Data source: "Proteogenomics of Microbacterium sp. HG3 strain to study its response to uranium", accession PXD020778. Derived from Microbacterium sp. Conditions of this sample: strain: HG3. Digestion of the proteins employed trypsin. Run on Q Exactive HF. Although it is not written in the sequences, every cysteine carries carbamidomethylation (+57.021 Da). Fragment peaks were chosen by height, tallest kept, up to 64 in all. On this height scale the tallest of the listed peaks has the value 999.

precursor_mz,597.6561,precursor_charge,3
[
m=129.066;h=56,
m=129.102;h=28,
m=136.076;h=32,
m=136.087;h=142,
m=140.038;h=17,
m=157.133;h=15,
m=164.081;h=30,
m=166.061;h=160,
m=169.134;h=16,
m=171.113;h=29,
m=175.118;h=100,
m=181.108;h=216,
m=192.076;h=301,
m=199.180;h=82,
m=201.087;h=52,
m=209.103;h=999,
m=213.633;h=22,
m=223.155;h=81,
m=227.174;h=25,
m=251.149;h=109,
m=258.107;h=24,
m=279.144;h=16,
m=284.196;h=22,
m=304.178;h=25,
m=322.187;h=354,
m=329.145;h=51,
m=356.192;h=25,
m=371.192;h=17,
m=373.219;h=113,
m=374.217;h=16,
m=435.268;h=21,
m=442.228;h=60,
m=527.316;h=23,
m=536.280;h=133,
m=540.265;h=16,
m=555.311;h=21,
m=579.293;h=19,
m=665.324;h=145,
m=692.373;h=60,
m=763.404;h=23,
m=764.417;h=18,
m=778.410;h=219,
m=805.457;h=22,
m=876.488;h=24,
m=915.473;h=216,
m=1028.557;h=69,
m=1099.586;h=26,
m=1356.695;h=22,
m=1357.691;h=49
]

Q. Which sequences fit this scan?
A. AHLLGAEALHLEYPTR
How sure: very strong, 99%

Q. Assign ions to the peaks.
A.
int(GA): 129.066
immonium Y: 136.076
int(LG): 171.113
y1: 175.118
a2: 181.108
int(LL-CO): 199.180
int(AE): 201.087
b2: 209.103
int(HL-CO): 223.155
int(LL): 227.174
int(HL): 251.149
int(GAE): 258.107
int(LLG): 284.196
b3-H2O: 304.178
b3: 322.187
int(GAEA): 329.145
y3-NH3: 356.192
int(LGAE): 371.192
y3: 373.219
b4: 435.268
y4: 536.280
y5: 665.324
b7: 692.373
b8: 763.404
y6: 778.410
b9: 876.488
y7: 915.473
y8: 1028.557
y9: 1099.586
y12: 1356.695

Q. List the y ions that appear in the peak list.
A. y1, y3, y4, y5, y6, y7, y8, y9 and y12.